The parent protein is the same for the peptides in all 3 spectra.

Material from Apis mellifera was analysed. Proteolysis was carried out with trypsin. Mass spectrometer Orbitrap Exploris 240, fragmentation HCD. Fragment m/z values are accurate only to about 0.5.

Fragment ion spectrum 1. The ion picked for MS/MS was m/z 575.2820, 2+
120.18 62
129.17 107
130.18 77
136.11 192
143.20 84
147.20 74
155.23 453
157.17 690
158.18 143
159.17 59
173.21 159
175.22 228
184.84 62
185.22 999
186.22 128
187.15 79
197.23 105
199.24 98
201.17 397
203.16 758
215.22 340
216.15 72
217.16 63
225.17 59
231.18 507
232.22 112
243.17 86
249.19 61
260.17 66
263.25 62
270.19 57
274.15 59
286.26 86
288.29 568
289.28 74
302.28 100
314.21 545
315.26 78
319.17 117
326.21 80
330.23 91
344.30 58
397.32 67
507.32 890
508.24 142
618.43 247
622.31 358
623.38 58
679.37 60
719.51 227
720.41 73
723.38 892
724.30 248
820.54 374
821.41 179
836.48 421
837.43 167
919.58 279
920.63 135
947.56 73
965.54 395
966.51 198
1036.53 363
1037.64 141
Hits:
* IAEITDGMSGR (confidence 99%)
Peak identities: y1 at 175.22, y2 at 232.22, y3 at 319.17, y5 at 507.32, y6 at 622.31, y7 at 723.38, y8 at 836.48, y9 at 965.54, y10 at 1036.53, b2 at 185.22, b3 at 314.21, y2-NH3 at 215.22, y3-NH3 at 302.28, a2 at 157.17, a3 at 286.26, y5 iso1 at 508.24, y6 iso1 at 623.38, y7 iso1 at 724.30, y8 iso1 at 837.43, y9 iso1 at 966.51, y10 iso1 at 1037.64

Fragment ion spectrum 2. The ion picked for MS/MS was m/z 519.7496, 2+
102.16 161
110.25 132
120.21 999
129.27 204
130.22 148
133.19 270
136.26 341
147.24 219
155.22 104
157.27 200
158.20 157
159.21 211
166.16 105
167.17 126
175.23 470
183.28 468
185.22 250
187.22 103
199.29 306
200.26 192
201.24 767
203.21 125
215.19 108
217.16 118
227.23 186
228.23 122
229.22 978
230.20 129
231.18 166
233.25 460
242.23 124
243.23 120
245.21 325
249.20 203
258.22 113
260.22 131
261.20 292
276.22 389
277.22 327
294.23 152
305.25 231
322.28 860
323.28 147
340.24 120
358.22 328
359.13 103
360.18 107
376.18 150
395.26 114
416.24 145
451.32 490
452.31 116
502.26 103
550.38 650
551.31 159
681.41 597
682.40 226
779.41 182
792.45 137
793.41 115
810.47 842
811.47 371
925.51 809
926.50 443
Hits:
* LDEMVEFR (confidence 99%)
Peak identities: y1 at 175.23, y2 at 322.28, y3 at 451.32, y4 at 550.38, y5 at 681.41, y6 at 810.47, y7 at 925.51, b2 at 229.22, b3 at 358.22, y1-H2O at 157.27, y2-NH3 at 305.25, y6-H2O at 792.45, b3-H2O at 340.24, a2 at 201.24, imm F at 120.21, b3 iso1 at 359.13, y3 iso1 at 452.31, y4 iso1 at 551.31, y5 iso1 at 682.40, y6 iso1 at 811.47, y7 iso1 at 926.50

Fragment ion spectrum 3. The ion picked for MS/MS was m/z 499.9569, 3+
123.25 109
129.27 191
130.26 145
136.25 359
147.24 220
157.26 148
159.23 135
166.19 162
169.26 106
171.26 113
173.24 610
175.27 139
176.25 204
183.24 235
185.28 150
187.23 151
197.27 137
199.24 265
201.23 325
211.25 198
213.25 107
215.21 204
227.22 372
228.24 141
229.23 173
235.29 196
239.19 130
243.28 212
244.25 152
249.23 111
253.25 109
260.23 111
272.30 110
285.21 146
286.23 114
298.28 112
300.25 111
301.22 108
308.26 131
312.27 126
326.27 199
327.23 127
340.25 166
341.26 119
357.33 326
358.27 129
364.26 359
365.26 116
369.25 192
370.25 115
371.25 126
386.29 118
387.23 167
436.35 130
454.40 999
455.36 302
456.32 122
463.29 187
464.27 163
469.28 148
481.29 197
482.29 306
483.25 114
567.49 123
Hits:
* SIYVPEIEIPPIK (confidence 99%)
Peak identities: y1 at 147.24, y2 at 260.23, y3 at 357.33, y4 at 454.40, y5 at 567.49, b2 at 201.23, b3 at 364.26, b4 at 463.29, y2-NH3 at 243.28, y4-H2O at 436.35, a2 at 173.24, imm Y at 136.25, b3 iso1 at 365.26, y4 iso1 at 455.36

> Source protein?
ATPase family AAA domain-containing protein 3A homolog (551329, A0A7M7GJ41).

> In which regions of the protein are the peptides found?
LDEMVEFR (464-471), IAEITDGMSGR (515-525), SIYVPEIEIPPIK (579-591).

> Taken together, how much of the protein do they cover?
32 of 608 residues (5%).